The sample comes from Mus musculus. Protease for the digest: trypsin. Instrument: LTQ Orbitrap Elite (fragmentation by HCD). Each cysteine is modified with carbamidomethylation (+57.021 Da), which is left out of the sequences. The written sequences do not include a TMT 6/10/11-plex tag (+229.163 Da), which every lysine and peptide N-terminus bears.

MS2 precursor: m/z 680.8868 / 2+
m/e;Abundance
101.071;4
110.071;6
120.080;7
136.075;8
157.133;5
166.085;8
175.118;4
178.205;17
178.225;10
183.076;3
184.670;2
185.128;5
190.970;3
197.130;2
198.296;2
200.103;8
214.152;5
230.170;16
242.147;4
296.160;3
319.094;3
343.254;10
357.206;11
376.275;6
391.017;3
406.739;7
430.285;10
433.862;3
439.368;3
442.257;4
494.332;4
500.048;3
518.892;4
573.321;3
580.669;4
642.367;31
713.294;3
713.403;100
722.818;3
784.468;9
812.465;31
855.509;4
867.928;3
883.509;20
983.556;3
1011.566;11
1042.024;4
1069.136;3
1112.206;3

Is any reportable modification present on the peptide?
No, none to report.

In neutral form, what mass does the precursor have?
With 1.00728 as the proton mass, (m/z − 1.00728) × 2 = 1359.759 Da.

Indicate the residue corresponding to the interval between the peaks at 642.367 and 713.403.
Difference 71.036, in line with alanine (A) (residue mass 71.037).

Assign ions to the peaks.
166.09 y1, 343.25 b1, 430.29 b2, 642.37 b4, 713.40 b5, 812.47 b6, 883.51 b7, 1011.57 b8, 855.51 a7, 157.13 LA-CO internal, 185.13 LA internal, 200.10 AQ internal, 101.07 immonium Q, 120.08 immonium F, 230.17 cleaved tag

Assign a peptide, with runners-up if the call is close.
LSPDAVAQLAF (confident)

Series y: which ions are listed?
y1.

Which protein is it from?
Carnitine O-palmitoyltransferase 2, mitochondrial (Cpt2, P52825), residues 461 to 471.

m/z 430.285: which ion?
The peak at m/z 430.285 comes from b2, that is, the first 2 residues (LS), charge 1+.

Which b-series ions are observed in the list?
b1, b2, b4, b5, b6, b7 and b8.